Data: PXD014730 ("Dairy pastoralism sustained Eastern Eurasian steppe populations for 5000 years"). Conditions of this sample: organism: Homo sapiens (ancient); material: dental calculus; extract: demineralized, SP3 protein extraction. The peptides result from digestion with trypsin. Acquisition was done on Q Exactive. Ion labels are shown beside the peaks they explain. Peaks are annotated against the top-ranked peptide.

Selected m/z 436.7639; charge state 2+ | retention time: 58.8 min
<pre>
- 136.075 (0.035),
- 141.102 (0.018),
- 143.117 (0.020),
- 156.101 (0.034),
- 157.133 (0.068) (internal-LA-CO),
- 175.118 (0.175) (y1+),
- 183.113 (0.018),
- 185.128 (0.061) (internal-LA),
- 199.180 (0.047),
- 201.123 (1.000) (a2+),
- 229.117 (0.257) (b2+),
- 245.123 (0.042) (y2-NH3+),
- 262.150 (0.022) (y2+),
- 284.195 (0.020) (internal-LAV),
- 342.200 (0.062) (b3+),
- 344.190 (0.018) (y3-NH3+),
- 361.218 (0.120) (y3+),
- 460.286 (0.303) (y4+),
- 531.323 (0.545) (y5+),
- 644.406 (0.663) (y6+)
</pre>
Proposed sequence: DILAVVSR
Estimated confidence: 0.99
Molecular formula: C38H69N11O12 | Intensity explained: 95% | Cleavages seen: 6 of 7 | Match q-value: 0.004